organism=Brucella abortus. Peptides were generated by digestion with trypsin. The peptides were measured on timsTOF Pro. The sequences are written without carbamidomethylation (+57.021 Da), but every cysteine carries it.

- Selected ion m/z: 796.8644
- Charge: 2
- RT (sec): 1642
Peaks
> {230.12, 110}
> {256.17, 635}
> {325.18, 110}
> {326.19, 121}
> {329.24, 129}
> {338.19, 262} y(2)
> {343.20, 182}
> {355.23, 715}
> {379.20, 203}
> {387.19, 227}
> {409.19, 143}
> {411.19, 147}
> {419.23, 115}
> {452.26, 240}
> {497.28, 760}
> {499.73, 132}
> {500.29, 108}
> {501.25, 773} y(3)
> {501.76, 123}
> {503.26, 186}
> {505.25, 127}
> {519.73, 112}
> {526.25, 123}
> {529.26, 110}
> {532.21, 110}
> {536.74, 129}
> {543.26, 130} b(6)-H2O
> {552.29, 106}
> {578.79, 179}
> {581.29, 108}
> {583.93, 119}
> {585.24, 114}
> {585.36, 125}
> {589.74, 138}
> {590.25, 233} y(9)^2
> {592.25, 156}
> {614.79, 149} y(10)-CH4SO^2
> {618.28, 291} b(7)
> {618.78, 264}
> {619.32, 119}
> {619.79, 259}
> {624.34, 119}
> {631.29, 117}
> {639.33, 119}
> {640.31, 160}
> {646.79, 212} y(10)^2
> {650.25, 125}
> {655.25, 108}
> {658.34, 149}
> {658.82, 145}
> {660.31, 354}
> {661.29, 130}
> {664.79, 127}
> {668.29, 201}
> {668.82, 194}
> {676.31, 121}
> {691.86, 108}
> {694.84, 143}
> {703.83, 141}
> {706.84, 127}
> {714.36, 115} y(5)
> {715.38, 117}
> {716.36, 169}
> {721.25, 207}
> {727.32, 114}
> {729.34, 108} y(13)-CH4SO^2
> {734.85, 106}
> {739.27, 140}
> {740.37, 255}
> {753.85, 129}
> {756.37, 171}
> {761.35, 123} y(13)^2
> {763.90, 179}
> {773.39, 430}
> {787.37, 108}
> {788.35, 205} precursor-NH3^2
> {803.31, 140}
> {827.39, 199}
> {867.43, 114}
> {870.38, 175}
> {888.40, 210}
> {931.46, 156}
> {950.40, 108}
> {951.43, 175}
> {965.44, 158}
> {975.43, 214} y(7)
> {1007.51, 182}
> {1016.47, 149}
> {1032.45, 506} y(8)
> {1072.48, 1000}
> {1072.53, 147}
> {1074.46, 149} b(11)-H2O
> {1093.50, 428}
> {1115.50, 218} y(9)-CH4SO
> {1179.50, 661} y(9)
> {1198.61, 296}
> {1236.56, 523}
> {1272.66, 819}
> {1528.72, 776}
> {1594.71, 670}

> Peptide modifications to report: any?
Yes, it bears oxidation on M6 and oxidation on M8.

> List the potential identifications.
* AAASIM[+15.9949]GM[+15.9949]NNVYYR [0.99]
Likely co-fragmented peptide: AALVYGQM[+15.9949]NEPPGAR (2+), giving b(3) 256.17; b(4) 355.23; y(5) 497.28; y(7) 740.37; y(10) 1072.48; b(10) 1093.50